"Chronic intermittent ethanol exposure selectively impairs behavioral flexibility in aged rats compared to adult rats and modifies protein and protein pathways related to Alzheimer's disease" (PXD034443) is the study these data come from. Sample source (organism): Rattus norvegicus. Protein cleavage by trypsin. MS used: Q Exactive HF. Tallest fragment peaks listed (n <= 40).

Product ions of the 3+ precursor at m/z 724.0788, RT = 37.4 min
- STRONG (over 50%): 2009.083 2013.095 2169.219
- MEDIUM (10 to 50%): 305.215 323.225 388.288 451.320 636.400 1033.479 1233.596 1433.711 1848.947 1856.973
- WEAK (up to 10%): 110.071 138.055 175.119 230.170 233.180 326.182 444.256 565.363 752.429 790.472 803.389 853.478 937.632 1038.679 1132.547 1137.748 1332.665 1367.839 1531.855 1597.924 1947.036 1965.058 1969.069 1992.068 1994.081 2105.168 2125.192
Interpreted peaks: 175.119 = y1, 444.256 = y4, 803.389 = y7, 1033.479 = y9, 1132.547 = y10, 1233.596 = y11, 1332.665 = y12, 1433.711 = y13, 937.632 = b3, 1038.679 = b4, 1137.748 = b5, 1367.839 = b7, 1597.924 = b9, 326.182 = y3-NH3, 305.215 = tag ion
Suggested sequence: (+304.21)-K(+304.21)TVTVTETEETPAR
Probability correct: 99%
Formula: C81[13C]14H162N20[15N]4O32; Calculated monoisotopic mass: 2169.2138 Da; Explained intensity: 21%; Cleavages seen: 9 of 13; Neutral mass: 2169.215 Da; Order not shown by the fragments: T6-E7, T8-E9, T11-A13